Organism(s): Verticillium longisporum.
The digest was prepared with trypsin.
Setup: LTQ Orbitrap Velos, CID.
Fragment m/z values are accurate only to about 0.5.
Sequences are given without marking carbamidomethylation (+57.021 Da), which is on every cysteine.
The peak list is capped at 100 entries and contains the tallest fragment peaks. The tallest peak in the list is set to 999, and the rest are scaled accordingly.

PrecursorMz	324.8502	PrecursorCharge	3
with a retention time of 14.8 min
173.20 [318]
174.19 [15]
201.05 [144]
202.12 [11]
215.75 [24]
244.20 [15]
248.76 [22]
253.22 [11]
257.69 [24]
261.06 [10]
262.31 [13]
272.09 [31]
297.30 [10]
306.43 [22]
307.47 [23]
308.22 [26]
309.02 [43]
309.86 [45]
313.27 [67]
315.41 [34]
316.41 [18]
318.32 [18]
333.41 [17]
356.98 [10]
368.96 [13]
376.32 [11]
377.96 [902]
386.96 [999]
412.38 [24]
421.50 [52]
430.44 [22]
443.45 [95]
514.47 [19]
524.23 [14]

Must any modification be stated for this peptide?
No, nothing to report.

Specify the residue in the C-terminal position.
It is lysine (K).

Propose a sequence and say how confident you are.
SLEEAAKPK
P(correct): 0.95
Other possibilities: none close

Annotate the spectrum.
a2 173.20; b2 201.05; y7-H2O++ 377.96; y7++ 386.96; y4 or y8++ 443.45